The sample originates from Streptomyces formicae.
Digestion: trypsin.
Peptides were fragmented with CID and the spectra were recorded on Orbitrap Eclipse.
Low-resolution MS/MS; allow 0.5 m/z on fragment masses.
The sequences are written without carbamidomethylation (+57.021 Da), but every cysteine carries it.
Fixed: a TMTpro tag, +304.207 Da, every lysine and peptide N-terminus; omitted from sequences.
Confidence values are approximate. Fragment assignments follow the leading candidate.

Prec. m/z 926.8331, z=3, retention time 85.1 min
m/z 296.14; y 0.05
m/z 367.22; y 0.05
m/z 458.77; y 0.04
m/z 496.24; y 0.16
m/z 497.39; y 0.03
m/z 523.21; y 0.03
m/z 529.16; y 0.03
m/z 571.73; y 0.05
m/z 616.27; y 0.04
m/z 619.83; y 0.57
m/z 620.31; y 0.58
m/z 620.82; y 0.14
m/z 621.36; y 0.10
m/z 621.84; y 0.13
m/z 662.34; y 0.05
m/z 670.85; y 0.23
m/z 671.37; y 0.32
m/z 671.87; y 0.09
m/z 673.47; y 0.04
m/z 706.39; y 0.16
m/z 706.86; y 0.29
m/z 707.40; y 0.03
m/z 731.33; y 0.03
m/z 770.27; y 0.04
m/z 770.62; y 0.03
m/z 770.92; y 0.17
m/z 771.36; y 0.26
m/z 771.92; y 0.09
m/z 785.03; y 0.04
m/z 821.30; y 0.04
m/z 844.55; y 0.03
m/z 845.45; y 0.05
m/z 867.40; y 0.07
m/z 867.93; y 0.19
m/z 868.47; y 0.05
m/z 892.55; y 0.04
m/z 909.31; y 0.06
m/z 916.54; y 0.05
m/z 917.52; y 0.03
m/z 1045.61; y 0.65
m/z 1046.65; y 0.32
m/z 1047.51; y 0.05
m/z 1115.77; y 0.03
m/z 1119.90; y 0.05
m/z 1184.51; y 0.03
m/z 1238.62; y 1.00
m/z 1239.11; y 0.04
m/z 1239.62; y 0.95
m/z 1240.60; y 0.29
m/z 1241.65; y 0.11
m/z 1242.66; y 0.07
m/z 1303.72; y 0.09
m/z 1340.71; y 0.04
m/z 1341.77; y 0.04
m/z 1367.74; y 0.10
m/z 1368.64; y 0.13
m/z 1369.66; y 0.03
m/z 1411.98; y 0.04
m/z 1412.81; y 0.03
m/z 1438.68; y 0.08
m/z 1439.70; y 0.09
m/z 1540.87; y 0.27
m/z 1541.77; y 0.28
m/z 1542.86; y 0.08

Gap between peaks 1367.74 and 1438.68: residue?
The gap is 70.94, which matches alanine (A), residue mass 71.04.

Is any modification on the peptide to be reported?
No, nothing to report.

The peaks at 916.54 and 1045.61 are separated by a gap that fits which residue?
The separation is 129.07, consistent with glutamate (E) at residue mass 129.04.

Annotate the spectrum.
616.27 is y6 | 731.33 is y7 | 844.55 is y8 | 1238.62 is y12 | 620.31 is y12++ | 1367.74 is y13 | 1438.68 is y14 | 867.40 is y17++ | 673.47 is b4 | 845.45 is b6 | 916.54 is b7 | 1045.61 is b8 | 1340.71 is b11 | 671.37 is b11++ | 706.86 is b12++ | 1540.87 is b13 | 771.36 is b13++ | 917.52 is b7 M+1 | 1046.65 is b8 M+1 | 1341.77 is b11 M+1 | 1541.77 is b13 M+1

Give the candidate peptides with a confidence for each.
1. VGVLDGAEPVVAEPPAEIDGEALAR (0.99)

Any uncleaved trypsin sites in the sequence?
No.

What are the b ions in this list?
b4, b6, b7, b8, b11, b12 and b13.

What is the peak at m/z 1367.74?
At m/z 1367.74 the ion is y13, which denotes the last 13 residues (EPPAEIDGEALAR), charge 1+.

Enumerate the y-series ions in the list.
y6, y7, y8, y12, y13, y14 and y17.